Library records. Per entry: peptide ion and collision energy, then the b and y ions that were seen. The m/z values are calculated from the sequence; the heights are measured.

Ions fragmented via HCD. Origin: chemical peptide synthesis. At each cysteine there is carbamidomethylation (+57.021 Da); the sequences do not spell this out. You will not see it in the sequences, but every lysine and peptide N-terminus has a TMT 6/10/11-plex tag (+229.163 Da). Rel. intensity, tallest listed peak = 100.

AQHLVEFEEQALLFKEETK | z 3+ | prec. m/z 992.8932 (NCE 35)
283.666 11 b3^2+
301.207 39 b1
340.208 17 b4^2+
376.276 43 y1
389.742 11 b5^2+
429.266 72 b2
454.264 33 b6^2+
477.323 39 y2
527.798 17 b7^2+
546.837 19 y5^2+
566.325 100 b3
592.319 33 b8^2+
606.366 31 y3
620.371 33 y6^2+
656.840 48 b9^2+
676.913 28 y7^2+
679.409 91 b4
720.870 59 b10^2+
733.455 26 y8^2+
735.409 44 y4
756.388 61 b11^2+
768.974 22 y9^2+
778.477 69 b5
812.930 7 b12^2+
833.003 24 y10^2+
897.524 22 y11^2+
907.520 56 b6
962.046 15 y12^2+
1035.580 26 y13^2+
1054.588 26 b7
1092.667 41 y5
1100.101 35 y14^2+
1121.635 17 b15^2+
1149.635 48 y15^2+
1183.631 24 b8
1186.157 15 b16^2+
1206.177 26 y16^2+
1239.735 70 y6
1250.678 13 b17^2+
1274.707 19 y17^2+
1301.202 6 b18^2+
1312.673 26 b9
1338.736 7 y18^2+
1352.819 41 y7
1440.732 13 b10
1465.903 20 y8
1511.769 15 b11
1536.940 13 y9
1624.853 11 b12
1664.999 6 y10
1737.937 6 b13

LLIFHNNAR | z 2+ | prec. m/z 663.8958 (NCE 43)
175.119 53 y1
246.156 13 y2
306.154 3 y5^2+
343.254 96 b1
360.199 10 y3
379.688 1 y6^2+
427.279 13 b5^2+
456.338 100 b2
474.242 18 y4
484.300 20 b6^2+
541.321 8 b7^2+
569.422 80 b3
576.840 4 b8^2+
611.301 22 y5
716.491 62 b4
758.369 24 y6
853.550 5 b5
871.453 17 y7
984.537 27 y8
1081.636 3 b7

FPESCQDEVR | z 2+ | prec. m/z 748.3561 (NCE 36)
175.119 29 y1
274.187 38 y2
377.239 60 b1
403.230 32 y3
474.291 1 b2
518.257 2 y4
560.240 6 y9^2+
603.334 14 b3
646.315 2 y5
690.366 10 b4
806.346 4 y6
850.397 6 b5
893.378 20 y7
978.455 5 b6
1022.421 7 y8
1093.482 23 b7
1119.474 100 y9
1222.525 17 b8
1321.593 8 b9

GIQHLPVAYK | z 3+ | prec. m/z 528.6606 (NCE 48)
287.192 22 b1
333.200 7 b4^2+
376.276 26 y1
400.276 59 b2
528.334 100 b3
539.339 18 y2
610.376 23 y3
665.393 10 b4
709.445 6 y4
806.497 5 y5

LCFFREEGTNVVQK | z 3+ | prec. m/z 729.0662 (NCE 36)
343.254 36 b1
376.276 91 y1
477.265 18 b5^2+
503.285 18 b2
504.334 100 y2
603.403 91 y3
606.308 36 b7^2+
650.353 27 b3
702.471 27 y4
742.364 82 b10^2+
791.898 55 b11^2+
797.422 27 b4
816.514 18 y5
841.432 27 b12^2+
841.957 36 y12^2+
905.461 27 b13^2+
921.972 36 y13^2+
974.583 36 y7
1232.668 9 y9

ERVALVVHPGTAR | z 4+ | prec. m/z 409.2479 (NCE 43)
175.119 47 y1
246.156 8 y2
251.143 18 y5^2+
258.161 15 b2^2+
307.695 5 b3^2+
343.213 32 b4^2+
347.204 15 y3
359.213 5 b1
399.755 52 b5^2+
404.225 100 y4
449.290 29 b6^2+
498.824 3 b7^2+
501.278 45 y5
515.314 5 b2
614.382 3 b3
638.337 2 y6
685.419 9 b4
798.503 22 b5
897.572 11 b6
996.640 1 b7

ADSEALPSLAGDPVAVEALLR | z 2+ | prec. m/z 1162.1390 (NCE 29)
175.119 7 y1
288.203 2 y2
301.207 5 b1
401.287 1 y3
416.234 23 b2
472.324 9 y4
503.266 4 b3
601.367 3 y5
632.309 19 b4
700.435 3 y6
703.346 42 b5
771.472 3 y7
816.430 100 b6
913.483 3 b7
967.594 97 y9
1000.515 5 b8
1082.620 2 y10
1113.599 7 b9
1139.642 9 y11
1184.636 8 b10
1210.679 10 y12
1241.657 2 b11
1323.763 2 y13
1356.684 47 b12
1410.795 3 y14
1507.848 67 y15
1552.806 1 b14
1620.932 8 y16
1623.843 1 b15
1691.969 6 y17
1722.911 2 b16
1821.012 1 y18
1851.954 2 b17
1908.044 7 y19

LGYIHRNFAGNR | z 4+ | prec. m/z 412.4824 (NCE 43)
175.119 26 y1
289.162 3 y2
323.866 1 b6^3+
324.502 2 y8^3+
343.254 40 b1
346.183 24 y3
400.276 100 b2
407.245 2 b5^2+
417.220 15 y4
417.720 8 y7^2+
485.295 3 b6^2+
486.250 21 y8^2+
542.317 4 b7^2+
542.792 4 y9^2+
563.339 33 b3
564.289 3 y5
676.423 6 b4
678.332 12 y6
813.482 1 b5